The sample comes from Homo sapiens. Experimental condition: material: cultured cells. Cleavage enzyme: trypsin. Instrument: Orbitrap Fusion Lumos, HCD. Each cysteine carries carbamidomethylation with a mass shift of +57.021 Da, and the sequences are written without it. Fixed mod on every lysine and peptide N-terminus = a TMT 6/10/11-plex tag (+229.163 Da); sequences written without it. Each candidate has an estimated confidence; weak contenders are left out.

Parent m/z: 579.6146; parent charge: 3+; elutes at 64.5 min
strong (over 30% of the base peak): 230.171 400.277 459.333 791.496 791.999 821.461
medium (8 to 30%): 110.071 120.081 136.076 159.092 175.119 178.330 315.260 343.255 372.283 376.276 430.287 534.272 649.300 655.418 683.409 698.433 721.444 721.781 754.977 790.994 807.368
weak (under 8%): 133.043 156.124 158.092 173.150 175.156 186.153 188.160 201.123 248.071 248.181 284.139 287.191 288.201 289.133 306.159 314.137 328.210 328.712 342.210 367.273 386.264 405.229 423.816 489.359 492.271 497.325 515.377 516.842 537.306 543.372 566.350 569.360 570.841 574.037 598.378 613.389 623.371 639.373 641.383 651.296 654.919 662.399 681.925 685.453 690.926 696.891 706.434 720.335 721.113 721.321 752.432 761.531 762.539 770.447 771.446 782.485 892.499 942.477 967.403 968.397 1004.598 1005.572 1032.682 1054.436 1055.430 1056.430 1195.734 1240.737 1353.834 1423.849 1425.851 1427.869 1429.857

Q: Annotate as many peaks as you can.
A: y1 at 175.119, y2 at 306.159, y3 at 405.229, y4 at 534.272, y5 at 649.300, y6 at 720.335, y7 at 807.368, y8 at 967.403, y9 at 1054.436, b1 at 287.191, b2 at 400.277, b3 at 497.325, b4 at 683.409, b5 at 770.447, y1-17 at 158.092, y2-17 at 289.133, b5-18 at 752.432, a2 at 372.283, a4 at 655.418, imm. C(cam) at 133.043, imm. W at 159.092, tag ion at 230.171

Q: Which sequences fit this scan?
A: GLPWSCSADEVMR
Match probability: 99%
Alternative assignments: nothing close

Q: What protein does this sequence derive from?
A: Heterogeneous nuclear ribonucleoprotein H2 (HNRNPH2, P55795), residues 17 to 29.

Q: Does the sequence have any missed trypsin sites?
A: No missed cleavages.

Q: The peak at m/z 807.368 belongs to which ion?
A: The peak at m/z 807.368 comes from y7, that is, the last 7 residues (SADEVMR), charge 1+.